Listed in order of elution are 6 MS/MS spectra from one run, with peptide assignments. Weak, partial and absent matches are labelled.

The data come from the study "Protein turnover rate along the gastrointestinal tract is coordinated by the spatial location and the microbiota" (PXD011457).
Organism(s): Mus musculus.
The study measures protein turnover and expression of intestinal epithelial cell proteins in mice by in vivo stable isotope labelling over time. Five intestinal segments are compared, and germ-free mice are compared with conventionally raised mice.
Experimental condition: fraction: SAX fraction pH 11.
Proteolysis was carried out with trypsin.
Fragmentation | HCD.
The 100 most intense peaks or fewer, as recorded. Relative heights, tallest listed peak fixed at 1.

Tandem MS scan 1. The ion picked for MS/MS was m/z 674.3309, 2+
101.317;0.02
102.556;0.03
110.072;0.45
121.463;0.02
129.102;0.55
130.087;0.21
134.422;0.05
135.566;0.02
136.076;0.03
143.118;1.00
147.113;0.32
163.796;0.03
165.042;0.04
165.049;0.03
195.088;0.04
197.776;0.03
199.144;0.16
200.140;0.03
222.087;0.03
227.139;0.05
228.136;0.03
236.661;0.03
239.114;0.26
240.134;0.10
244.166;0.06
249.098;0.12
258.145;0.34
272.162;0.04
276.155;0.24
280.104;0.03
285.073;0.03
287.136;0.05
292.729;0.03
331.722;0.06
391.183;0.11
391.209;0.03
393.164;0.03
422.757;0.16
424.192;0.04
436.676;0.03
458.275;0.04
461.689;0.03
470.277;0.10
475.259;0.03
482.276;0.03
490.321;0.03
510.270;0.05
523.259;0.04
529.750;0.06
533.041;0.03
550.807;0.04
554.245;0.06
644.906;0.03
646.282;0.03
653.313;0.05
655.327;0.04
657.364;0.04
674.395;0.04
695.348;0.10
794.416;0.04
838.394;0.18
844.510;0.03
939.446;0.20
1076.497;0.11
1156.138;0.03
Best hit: [+57.0215]-ITHTGQVYDEK
ID confidence: 0.70
Could also be: other (0.30)
Identified fragments:
- 110.072: immonium H
- 129.102: y(1)-H2O
- 130.087: y(1)-NH3
- 136.076: immonium Y
- 143.118: a(1)
- 147.113: y(1)
- 200.140: internal QV-CO
- 228.136: internal QV
- 239.114: internal TH
- 244.166: a(2)
- 258.145: y(2)-H2O
- 272.162: b(2)
- 276.155: y(2)
- 287.136: internal TGQ
- 391.183: y(3)
- 391.209: b(3)-H2O
- 424.192: internal HTGQ
- 510.270: b(4)
- 529.750: y(9)-H2O 2+
- 554.245: y(4)
- 653.313: y(5)
- 695.348: b(6)
- 794.416: b(7)
- 838.394: y(7)
- 939.446: y(8)
- 1076.497: y(9)

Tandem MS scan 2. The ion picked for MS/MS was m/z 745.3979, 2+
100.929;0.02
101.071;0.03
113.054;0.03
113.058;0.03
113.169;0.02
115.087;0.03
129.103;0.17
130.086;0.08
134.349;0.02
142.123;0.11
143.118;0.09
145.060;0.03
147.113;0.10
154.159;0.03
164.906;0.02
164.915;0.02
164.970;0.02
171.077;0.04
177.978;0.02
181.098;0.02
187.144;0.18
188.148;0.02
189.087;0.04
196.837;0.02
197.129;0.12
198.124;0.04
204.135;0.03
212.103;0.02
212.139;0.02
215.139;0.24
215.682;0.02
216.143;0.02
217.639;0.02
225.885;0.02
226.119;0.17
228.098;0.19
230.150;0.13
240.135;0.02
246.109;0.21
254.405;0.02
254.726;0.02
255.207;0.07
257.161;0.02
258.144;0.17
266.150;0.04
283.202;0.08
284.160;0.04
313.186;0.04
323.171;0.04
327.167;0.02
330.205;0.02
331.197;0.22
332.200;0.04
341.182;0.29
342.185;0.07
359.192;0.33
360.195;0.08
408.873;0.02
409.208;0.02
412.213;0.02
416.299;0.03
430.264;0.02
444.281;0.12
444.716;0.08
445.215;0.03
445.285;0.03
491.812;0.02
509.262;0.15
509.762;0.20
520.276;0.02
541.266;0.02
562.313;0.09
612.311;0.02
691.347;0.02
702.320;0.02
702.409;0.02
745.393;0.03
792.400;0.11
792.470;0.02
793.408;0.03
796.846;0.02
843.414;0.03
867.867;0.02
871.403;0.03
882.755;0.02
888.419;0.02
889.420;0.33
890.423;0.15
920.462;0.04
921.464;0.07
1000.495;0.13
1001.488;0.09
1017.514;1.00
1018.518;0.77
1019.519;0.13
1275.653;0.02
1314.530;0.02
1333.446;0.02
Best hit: ITSGIPQTERMQK via the M+1 peak
ID confidence: 0.99
Could also be: none
Protein: SAP domain-containing ribonucleoprotein (Sarnp, Q9D1J3) | Protein positions: 93-105
Identified fragments:
- 101.071: immonium Q
- 129.103: y(1)-H2O
- 130.086: y(1)-NH3
- 145.060: internal SG
- 147.113: y(1)
- 171.077: internal TS-H2O
- 187.144: a(2)
- 188.148: a(2) M+1
- 189.087: internal TS
- 197.129: b(2)-H2O
- 198.124: internal PQ-CO
- 215.139: b(2)
- 216.143: b(2) M+1
- 226.119: internal PQ
- 228.098: internal TSG-H2O
- 246.109: internal TSG
- 257.161: y(2)-H2O
- 258.144: y(2)-NH3
- 284.160: b(3)-H2O
- 327.167: internal PQT
- 331.197: a(4)
- 332.200: a(4) M+1
- 341.182: b(4)-H2O
- 342.185: b(4)-H2O M+1
- 359.192: b(4)
- 360.195: b(4) M+1
- 509.262: y(8) 2+
- 509.762: y(8) 2+ M+1
- 562.313: y(4)
- 612.311: internal PQTER
- 792.400: y(6)
- 793.408: y(6) M+1
- 920.462: y(7)
- 921.464: y(7) M+1
- 1000.495: y(8)-NH3
- 1017.514: y(8)
- 1018.518: y(8) M+1
- 1019.519: y(8) M+2

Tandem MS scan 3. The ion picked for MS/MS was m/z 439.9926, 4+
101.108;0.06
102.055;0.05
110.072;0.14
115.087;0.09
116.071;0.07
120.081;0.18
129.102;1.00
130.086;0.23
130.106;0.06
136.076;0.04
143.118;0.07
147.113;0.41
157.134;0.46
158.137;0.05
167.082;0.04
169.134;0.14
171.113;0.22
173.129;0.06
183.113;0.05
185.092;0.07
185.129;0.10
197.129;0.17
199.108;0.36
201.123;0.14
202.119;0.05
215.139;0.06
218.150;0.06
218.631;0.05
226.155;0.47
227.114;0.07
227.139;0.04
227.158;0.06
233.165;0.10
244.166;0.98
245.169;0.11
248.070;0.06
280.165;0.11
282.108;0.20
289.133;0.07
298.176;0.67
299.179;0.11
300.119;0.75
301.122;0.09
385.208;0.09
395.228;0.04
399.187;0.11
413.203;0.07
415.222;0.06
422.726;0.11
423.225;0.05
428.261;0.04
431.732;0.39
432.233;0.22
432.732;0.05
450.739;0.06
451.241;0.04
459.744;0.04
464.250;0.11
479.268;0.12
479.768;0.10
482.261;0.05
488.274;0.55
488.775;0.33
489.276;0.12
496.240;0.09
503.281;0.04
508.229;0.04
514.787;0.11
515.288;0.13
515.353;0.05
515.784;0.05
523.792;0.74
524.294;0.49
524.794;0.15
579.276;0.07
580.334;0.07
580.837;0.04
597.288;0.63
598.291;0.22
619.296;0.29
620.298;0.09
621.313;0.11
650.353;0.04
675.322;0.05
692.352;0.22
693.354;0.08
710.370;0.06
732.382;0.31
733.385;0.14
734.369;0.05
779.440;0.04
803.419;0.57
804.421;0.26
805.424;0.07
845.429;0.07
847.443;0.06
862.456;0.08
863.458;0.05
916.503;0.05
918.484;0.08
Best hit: TPVPSDIAISRSC[+57.0215]KPK via the M+1 peak
ID confidence: 0.99
Could also be: none
Protein: C-1-tetrahydrofolate synthase, cytoplasmic (Mthfd1, Q922D8) | Protein positions: 314-329
Identified fragments:
- 101.108: immonium K
- 129.102: y(1)-H2O
- 130.086: y(1)-NH3
- 130.106: y(1)-H2O M+1
- 147.113: y(1)
- 157.134: internal IA-CO
- 158.137: internal IA-CO M+1
- 167.082: internal PS-H2O
- 169.134: internal PV-CO
- 171.113: a(2)
- 173.129: internal IS-CO
- 183.113: internal IS-H2O
- 185.092: internal PS
- 185.129: internal IA
- 197.129: internal PV
- 199.108: b(2)
- 201.123: internal IS
- 226.155: y(2)-H2O
- 227.139: y(2)-NH3
- 227.158: y(2)-H2O M+1
- 244.166: y(2)
- 245.169: y(2) M+1
- 248.070: internal SC[+57.0215]
- 280.165: b(3)-H2O
- 282.108: internal PSD-H2O
- 289.133: internal C[+57.0215]K
- 298.176: b(3)
- 299.179: b(3) M+1
- 300.119: internal PSD
- 301.122: internal PSD M+1
- 395.228: b(4)
- 399.187: internal VPSD
- 413.203: internal PSDI
- 422.726: y(7)-H2O 2+
- 423.225: y(7)-H2O 2+ M+1
- 428.261: internal AISR
- 431.732: y(7) 2+
- 432.233: y(7) 2+ M+1
- 432.732: y(7) 2+ M+2
- 464.250: b(5)-H2O
- 479.268: y(8)-H2O 2+
- 479.768: y(8)-H2O 2+ M+1
- 482.261: b(5)
- 488.274: y(8) 2+
- 488.775: y(8) 2+ M+1
- 489.276: y(8) 2+ M+2
- 496.240: internal PVPSD
- 514.787: y(9)-H2O 2+
- 515.288: y(9)-H2O 2+ M+1
- 523.792: y(9) 2+
- 524.294: y(9) 2+ M+1
- 524.794: y(9) 2+ M+2
- 579.276: b(6)-H2O
- 580.334: y(10) 2+
- 580.837: y(10) 2+ M+1
- 597.288: b(6)
- 598.291: b(6) M+1
- 710.370: b(7)
- 845.429: y(7)-NH3
- 862.456: y(7)
- 863.458: y(7) M+1

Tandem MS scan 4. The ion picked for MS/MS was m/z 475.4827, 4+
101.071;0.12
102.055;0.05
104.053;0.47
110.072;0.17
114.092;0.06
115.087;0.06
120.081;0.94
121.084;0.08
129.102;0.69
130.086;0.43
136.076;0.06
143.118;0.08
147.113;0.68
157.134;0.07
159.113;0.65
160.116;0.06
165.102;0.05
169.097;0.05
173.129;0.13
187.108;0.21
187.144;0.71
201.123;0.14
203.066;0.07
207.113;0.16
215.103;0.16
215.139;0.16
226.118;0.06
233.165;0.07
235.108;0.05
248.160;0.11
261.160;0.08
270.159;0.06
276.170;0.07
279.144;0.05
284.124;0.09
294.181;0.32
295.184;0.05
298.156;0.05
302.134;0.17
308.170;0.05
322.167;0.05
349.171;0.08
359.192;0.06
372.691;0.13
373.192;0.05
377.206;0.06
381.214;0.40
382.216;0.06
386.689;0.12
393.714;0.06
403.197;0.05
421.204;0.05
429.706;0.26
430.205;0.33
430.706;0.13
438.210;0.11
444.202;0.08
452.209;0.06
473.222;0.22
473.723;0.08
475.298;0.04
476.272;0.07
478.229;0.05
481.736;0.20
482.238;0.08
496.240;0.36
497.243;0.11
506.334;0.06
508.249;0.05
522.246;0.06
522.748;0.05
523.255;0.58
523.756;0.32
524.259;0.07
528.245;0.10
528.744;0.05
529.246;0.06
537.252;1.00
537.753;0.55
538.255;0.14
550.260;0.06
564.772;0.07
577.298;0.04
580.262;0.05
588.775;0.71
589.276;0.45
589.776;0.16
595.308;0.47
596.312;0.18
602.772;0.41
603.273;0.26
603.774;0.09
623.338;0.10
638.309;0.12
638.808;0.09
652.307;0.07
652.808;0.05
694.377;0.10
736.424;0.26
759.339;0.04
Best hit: SVDERRDSQMVVDSFK via the M+1 peak
ID confidence: 0.99
Could also be: none
Protein: Formin-binding protein 1-like (Fnbp1l, Q8K012) | Protein positions: 257-272
Identified fragments:
- 101.071: immonium Q
- 102.055: immonium E
- 104.053: immonium M
- 120.081: immonium F
- 121.084: immonium F M+1
- 129.102: y(1)-H2O
- 130.086: y(1)-NH3
- 147.113: y(1)
- 159.113: a(2)
- 160.116: a(2) M+1
- 169.097: b(2)-H2O
- 187.108: b(2)
- 203.066: internal DS
- 207.113: internal SF-CO
- 215.103: internal VD
- 235.108: internal SF
- 276.170: y(2)-H2O
- 284.124: b(3)-H2O
- 294.181: y(2)
- 295.184: y(2) M+1
- 298.156: y(5) 2+
- 302.134: b(3)
- 381.214: y(3)
- 382.216: y(3) M+1
- 429.706: b(7) 2+
- 430.205: b(7) 2+ M+1
- 430.706: b(7) 2+ M+2
- 473.222: b(8) 2+
- 473.723: b(8) 2+ M+1
- 478.229: y(4)-H2O
- 496.240: y(4)
- 497.243: y(4) M+1
- 528.245: b(9)-H2O 2+
- 528.744: b(9)-H2O 2+ M+1
- 529.246: b(9)-H2O 2+ M+2
- 537.252: b(9) 2+
- 537.753: b(9) 2+ M+1
- 538.255: b(9) 2+ M+2
- 577.298: y(5)-H2O
- 595.308: y(5)
- 596.312: y(5) M+1
- 602.772: b(10) 2+
- 603.273: b(10) 2+ M+1
- 603.774: b(10) 2+ M+2
- 652.307: b(11) 2+
- 652.808: b(11) 2+ M+1
- 694.377: y(6)

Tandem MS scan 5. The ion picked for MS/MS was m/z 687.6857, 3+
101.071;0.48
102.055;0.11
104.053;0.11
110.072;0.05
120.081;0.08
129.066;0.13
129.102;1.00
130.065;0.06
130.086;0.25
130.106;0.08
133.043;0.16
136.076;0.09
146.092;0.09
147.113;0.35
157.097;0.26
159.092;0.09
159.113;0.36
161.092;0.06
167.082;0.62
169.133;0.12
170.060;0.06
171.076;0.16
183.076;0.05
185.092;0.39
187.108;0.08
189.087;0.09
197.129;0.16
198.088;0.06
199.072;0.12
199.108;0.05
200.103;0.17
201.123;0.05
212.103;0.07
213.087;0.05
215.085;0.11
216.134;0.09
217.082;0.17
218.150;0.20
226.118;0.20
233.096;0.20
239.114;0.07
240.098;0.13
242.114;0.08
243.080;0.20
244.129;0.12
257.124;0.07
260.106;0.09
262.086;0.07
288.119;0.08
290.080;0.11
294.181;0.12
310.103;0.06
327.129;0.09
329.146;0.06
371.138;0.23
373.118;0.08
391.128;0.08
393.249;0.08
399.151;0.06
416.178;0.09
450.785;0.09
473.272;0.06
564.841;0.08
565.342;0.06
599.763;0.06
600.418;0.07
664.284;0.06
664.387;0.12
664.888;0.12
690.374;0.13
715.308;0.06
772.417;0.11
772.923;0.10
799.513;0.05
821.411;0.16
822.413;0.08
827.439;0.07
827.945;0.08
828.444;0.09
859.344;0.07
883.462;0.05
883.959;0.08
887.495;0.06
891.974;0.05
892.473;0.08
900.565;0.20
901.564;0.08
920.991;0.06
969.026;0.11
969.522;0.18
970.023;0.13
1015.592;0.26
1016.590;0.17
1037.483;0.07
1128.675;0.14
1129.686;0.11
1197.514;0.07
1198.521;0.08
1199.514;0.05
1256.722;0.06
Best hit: EMQQSEAQIDTAQRLLAK via the M+1 peak
ID confidence: 0.95
Could also be: none
Protein: Probable ATP-dependent RNA helicase DDX27 (Ddx27, Q921N6) | Protein positions: 588-605
Identified fragments:
- 101.071: immonium Q
- 102.055: a(1)
- 104.053: immonium M
- 129.102: y(1)-H2O
- 130.086: y(1)-NH3
- 130.106: y(1)-H2O M+1
- 147.113: y(1)
- 201.123: y(2)-NH3
- 218.150: y(2)
- 233.096: a(2)
- 243.080: b(2)-H2O
- 288.119: internal SEA
- 329.146: internal EAQ
- 371.138: b(3)-H2O
- 416.178: internal QSEA
- 450.785: y(8) 2+
- 564.841: y(10) 2+
- 565.342: y(10) 2+ M+1
- 600.418: y(5)
- 664.387: y(12) 2+
- 664.888: y(12) 2+ M+1
- 772.417: y(14) 2+
- 772.923: y(14) 2+ M+1
- 799.513: y(7)
- 827.439: y(15)-H2O 2+
- 827.945: y(15)-NH3 2+
- 828.444: y(15)-NH3 2+ M+1
- 891.974: y(16)-NH3 2+
- 892.473: y(16)-NH3 2+ M+1
- 900.565: y(8)
- 901.564: y(8) M+1
- 1015.592: y(9)
- 1016.590: y(9) M+1
- 1128.675: y(10)
- 1129.686: y(10) M+1
- 1256.722: y(11)

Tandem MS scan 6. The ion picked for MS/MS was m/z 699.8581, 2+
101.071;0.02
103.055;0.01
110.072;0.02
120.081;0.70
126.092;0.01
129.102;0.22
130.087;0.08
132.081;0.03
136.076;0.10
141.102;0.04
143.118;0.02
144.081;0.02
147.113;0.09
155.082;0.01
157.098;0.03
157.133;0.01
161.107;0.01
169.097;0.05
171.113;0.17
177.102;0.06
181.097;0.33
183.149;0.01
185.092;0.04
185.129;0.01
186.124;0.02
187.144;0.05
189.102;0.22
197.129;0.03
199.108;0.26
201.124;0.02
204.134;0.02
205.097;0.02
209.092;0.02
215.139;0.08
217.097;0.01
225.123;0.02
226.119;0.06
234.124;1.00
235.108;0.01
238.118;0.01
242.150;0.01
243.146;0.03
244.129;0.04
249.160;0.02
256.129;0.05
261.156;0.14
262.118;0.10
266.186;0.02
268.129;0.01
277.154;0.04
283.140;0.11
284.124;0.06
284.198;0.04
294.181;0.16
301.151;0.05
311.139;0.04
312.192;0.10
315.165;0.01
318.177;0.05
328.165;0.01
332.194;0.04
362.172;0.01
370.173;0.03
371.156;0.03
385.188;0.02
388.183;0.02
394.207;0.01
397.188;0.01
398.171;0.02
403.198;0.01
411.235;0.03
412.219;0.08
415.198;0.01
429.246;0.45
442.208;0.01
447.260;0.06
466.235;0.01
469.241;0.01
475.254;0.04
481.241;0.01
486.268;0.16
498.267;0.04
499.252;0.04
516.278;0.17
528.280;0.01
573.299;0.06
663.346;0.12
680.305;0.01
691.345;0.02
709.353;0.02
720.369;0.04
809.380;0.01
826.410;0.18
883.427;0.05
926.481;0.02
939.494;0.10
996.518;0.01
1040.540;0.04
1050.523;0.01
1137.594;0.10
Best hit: [+57.0215]-GFPTIYFSPANK
ID confidence: 0.75
Could also be: other (0.25)
Identified fragments:
- 120.081: immonium F
- 129.102: y(1)-H2O
- 130.087: y(1)-NH3
- 136.076: immonium Y
- 141.102: internal PA-CO
- 147.113: y(1)
- 157.098: internal SP-CO
- 169.097: internal PA
- 171.113: internal PT-CO
- 181.097: internal PT-H2O
- 185.092: internal SP
- 187.144: internal TI-CO
- 197.129: internal TI-H2O
- 199.108: internal PT
- 215.139: internal TI
- 217.097: internal FS-H2O
- 234.124: a(2)
- 235.108: internal FS
- 238.118: internal SPA-H2O
- 243.146: y(2)-H2O
- 244.129: y(2)-NH3
- 249.160: internal IY-CO
- 256.129: internal SPA
- 261.156: y(2)
- 262.118: b(2)
- 277.154: internal IY
- 283.140: internal PAN
- 294.181: internal PTI-H2O
- 311.139: internal YF
- 312.192: internal PTI
- 315.165: y(3)-NH3
- 332.194: y(3)
- 370.173: internal SPAN
- 398.171: internal YFS
- 403.198: internal FSPA
- 411.235: y(4)-H2O
- 412.219: y(4)-NH3
- 429.246: y(4)
- 442.208: b(4)-H2O
- 475.254: internal PTIY
- 498.267: y(5)-H2O
- 499.252: y(5)-NH3
- 516.278: y(5)
- 573.299: b(5)
- 663.346: y(6)
- 691.345: p-NH3 2+
- 709.353: internal PTIYFS
- 809.380: y(7)-NH3
- 826.410: y(7)
- 883.427: b(7)
- 939.494: y(8)
- 1040.540: y(9)
- 1137.594: y(10)